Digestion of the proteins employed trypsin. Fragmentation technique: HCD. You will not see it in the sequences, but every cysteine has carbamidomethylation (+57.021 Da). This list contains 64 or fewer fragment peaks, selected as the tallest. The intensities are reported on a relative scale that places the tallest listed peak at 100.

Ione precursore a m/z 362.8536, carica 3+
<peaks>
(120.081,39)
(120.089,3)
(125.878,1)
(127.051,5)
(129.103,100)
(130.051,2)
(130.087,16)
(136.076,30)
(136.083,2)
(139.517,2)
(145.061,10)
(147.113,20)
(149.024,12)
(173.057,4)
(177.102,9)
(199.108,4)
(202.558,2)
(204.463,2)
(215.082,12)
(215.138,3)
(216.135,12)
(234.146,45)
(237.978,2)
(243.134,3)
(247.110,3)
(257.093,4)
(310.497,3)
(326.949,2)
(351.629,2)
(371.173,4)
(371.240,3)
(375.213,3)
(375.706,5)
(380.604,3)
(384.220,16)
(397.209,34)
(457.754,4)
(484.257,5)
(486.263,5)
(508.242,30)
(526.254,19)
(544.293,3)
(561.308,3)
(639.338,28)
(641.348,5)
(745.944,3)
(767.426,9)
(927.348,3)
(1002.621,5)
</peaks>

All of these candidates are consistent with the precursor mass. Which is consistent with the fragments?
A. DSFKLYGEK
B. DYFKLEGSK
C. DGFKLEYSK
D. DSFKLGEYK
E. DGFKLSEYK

Best fit: C
Match counts for b and y ions: 2 for A, 3 for B, 12 for C, 2 for D and 9 for E.

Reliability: very strong
Fragment annotation: 129.103 (y1-H2O), 234.146 (y2), 120.081 (immonium F), 397.209 (y3), 508.242 (y4-H2O), 136.076 (immonium Y), 639.338 (y5), 147.113 (y1), 526.254 (y4), 384.220 (y6++), 130.087 (y1-NH3), 216.135 (y2-H2O), 145.061 (a2), 767.426 (y6), 486.263 (y8++), 375.706 (y6-NH3++), 199.108 (y3++), 173.057 (b2), 457.754 (y7++), 375.213 (y6-H2O++), 243.134 (internal LE), 561.308 (b5), 215.138 (internal LE-CO)